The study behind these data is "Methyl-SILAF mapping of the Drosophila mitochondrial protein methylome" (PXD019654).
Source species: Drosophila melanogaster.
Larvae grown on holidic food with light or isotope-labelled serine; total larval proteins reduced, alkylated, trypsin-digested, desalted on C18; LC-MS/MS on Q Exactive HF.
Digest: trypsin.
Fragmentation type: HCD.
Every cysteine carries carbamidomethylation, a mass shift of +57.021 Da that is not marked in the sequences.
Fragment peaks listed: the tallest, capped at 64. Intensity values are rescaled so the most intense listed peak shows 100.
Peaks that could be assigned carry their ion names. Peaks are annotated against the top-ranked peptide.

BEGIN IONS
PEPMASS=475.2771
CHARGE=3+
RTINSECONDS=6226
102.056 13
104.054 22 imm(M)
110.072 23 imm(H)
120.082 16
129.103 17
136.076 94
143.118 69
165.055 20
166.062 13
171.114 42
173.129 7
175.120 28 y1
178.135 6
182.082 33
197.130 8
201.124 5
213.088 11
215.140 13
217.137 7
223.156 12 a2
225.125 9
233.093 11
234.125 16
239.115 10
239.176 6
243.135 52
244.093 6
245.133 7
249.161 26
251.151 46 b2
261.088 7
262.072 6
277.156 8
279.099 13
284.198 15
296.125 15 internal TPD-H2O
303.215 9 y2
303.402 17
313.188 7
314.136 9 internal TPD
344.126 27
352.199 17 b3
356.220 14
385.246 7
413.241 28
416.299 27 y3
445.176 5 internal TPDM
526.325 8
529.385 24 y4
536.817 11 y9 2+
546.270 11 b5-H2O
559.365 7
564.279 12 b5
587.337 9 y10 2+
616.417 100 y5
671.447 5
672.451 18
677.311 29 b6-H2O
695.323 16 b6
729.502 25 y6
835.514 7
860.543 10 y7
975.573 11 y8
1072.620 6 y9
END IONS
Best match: LHTPDMISLLKR
Match confidence: high, 99%
Calculated mass: 1422.8017 Da; Mass error: +5.4 ppm; Cleavages seen: 10 of 11; Protein's organism: Drosophila melanogaster; Measured neutral mass: 1422.809 Da; Stretches of unproven order: L1-H2